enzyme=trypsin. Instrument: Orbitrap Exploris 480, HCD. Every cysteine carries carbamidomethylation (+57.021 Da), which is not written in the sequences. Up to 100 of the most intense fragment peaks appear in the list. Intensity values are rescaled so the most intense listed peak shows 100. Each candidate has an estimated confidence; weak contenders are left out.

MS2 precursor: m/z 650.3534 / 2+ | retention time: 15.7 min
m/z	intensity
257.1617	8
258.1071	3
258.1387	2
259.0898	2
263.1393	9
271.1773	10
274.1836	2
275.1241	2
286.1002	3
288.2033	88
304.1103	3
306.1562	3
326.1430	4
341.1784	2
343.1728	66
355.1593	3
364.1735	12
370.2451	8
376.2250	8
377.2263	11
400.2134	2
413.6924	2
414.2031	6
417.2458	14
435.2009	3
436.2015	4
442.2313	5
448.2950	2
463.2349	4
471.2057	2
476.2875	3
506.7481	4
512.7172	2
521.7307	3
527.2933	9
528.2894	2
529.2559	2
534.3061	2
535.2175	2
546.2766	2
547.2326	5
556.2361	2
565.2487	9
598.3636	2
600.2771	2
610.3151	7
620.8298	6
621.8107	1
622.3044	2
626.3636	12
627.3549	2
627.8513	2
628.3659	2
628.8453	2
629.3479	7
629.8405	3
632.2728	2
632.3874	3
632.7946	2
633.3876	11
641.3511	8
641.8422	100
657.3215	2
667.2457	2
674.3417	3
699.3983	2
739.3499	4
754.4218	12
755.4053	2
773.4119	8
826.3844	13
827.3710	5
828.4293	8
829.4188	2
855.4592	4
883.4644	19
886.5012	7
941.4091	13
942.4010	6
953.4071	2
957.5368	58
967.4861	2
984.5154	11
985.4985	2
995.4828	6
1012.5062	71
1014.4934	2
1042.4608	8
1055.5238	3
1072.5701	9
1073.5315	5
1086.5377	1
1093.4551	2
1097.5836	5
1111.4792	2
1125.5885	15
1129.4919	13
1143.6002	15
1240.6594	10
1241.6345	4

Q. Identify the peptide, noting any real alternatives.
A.
#1 RADAIVQEEIR: 99%

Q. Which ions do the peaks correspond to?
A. y2 at 288.2033, y3 at 417.2458, y5 at 674.3417, y6 at 773.4119, y7 at 886.5012, y8 at 957.5368, y9 at 1072.5701, y10 at 1143.6002, b3 at 343.1728, b5 at 527.2933, b6 at 626.3636, b7 at 754.4218, b8 at 883.4644, b8 2+ at 442.2313, b9 at 1012.5062, b10 at 1125.5885, y2-NH3 at 271.1773, y4-NH3 at 529.2559, y5-NH3 at 657.3215, y6-H2O at 755.4053, b3-NH3 at 326.1430, b9-NH3 at 995.4828, a6 at 598.3636, a9 at 984.5154, precursor-H2O 2+ at 641.3511, precursor-NH3 2+ at 641.8422, int. QE at 258.1071

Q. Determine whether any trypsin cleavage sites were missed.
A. Total missed: 1 (after R1).

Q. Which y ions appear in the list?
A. y2, y3, y5, y6, y7, y8, y9 and y10.

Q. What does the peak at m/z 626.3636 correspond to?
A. m/z 626.3636 represents b6, namely the first 6 residues (RADAIV), charge 1+.